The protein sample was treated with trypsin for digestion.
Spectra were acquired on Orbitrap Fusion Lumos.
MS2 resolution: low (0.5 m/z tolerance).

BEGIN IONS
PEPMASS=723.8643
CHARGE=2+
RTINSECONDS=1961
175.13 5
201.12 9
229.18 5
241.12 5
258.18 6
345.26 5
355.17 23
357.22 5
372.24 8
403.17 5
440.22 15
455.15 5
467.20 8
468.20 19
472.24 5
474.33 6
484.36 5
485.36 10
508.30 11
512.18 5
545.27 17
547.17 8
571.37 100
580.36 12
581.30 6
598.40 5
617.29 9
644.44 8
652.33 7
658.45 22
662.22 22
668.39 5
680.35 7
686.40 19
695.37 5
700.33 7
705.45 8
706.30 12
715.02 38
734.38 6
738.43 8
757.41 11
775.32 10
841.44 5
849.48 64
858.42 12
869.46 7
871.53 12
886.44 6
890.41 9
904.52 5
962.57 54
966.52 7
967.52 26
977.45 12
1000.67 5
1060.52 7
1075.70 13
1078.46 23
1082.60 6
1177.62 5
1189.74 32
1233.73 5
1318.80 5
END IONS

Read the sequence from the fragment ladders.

The precursor at m/z 723.8643 with charge 2+ has a neutral mass of 1445.714 Da.

y-ion series, C-terminus onward, starting at 19.018 (water plus a proton):
y1 175.13: +156.11 = R
y3 345.26: +170.13 = a gap, perhaps A + V, or G + L/I
y4 474.33: +129.07 = E
y5 571.37: +97.04 = P
y6 686.40: +115.03 = D
y7 849.48: +163.08 = Y
y8 962.57: +113.09 = L/I
y9 1075.70: +113.13 = L/I
y10 1189.74: +114.04 = N
y11 1318.80: +129.06 = E
Last y -> MH+ (whole peptide): 127.92 = K/Q

b series, N-terminal residue first, counted from a proton (1.007):
b2 258.18: +257.17 = a gap, perhaps A + W, or C(+57.02) + P, or E + K/Q, or R + T
b3 372.24: +114.06 = N
b4 485.36: +113.12 = L/I
b5 598.40: +113.04 = L/I

From these steps alone: (K/Q)ENLLYDPE{170.13}R. I and L are not distinguished.

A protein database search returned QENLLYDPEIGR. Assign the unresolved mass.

IG weighs 170.106, for the gap of 170.13.
Its calculated mass is 1445.715 Da, and the precursor gives 1445.714.

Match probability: 0.99
Assigned peaks:
571.37	y5
849.48	y7
962.57	y8
715.02	prec-H2O^2+
1189.74	y10
355.17	b3-NH3
468.20	b4-NH3
686.40	y6
1075.70	y9
858.42	b7-H2O
580.36	b5-H2O
485.36	b4
372.24	b3
467.20	b4-H2O
258.18	b2
474.33	y4
241.12	b2-NH3
345.26	y3
1318.80	y11
175.13	y1
598.40	b5
668.39	y6-H2O